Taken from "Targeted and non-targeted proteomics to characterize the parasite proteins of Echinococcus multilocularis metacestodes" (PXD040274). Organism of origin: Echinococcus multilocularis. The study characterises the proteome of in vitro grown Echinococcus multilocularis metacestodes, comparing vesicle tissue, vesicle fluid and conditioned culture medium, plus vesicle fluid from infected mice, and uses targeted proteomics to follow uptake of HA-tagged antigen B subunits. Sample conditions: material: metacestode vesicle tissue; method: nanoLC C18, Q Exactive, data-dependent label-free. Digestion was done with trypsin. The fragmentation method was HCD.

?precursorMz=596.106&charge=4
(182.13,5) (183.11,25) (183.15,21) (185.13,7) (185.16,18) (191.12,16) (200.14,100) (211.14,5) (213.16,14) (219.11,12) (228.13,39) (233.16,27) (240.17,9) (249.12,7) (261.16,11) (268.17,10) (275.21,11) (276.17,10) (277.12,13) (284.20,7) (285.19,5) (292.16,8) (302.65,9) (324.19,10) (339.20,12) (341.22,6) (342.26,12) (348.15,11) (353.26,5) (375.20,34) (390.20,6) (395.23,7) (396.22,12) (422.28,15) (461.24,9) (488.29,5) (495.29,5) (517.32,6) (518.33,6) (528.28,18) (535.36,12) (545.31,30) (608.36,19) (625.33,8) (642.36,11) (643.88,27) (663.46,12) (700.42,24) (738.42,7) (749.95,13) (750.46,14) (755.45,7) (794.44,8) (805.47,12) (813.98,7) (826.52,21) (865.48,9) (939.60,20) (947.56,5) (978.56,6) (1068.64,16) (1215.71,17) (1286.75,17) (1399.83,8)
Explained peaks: y2 at 275.21 | y3 at 422.28 | y4 at 535.36 | y5 at 663.46 | y6 at 826.52 | y7 at 939.60 | y8 at 1068.64 | y9 at 1215.71 | y9(2+) at 608.36 | y10 at 1286.75 | y10(2+) at 643.88 | y11 at 1399.83 | y11(2+) at 700.42 | y12(2+) at 749.95 | y13(2+) at 813.98 | y16(2+) at 947.56 | b2 at 228.13 | b3 at 375.20 | b4 at 488.29 | b5 at 545.31 | b6 at 642.36 | b7 at 755.45 | y4-NH3 at 518.33 | y13-NH3(2+) at 805.47 | b5-NH3 at 528.28 | b6-NH3 at 625.33 | b7-NH3 at 738.42 | a2 at 200.14 | int. PI-CO at 183.15 | int. LA at 185.13 | int. VL-CO at 185.16 | int. AF-CO at 191.12 | int. PI at 211.14 | int. VL at 213.16 | int. AF at 219.11 | int. LF-CO at 233.16 | int. FE-CO at 249.12 | int. LF at 261.16 | int. LGP at 268.17 | int. FK at 276.17 | int. FE at 277.12 | int. VLA at 284.20 | int. YK at 292.16 | int. PIQ at 339.20 | int. IQV at 341.22 | int. AFE at 348.15 | int. FEL at 390.20 | int. GPIQ at 396.22 | int. LAFE at 461.24 | y12(2+) isotope at 750.46
Matches:
- NLFLGPIQVLAFELYKIFKK: secure
PTMs: none
Chemical formula: C119H185N25O26
Explained intensity: 86%
Bonds covered: 17 of 19
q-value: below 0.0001
From protein: Annexin (EmuJ_000041300, A0A087VX61)
Taxon: Echinococcus multilocularis
Observed mass: 2380.395 Da
Order not shown by the fragments: N1-L2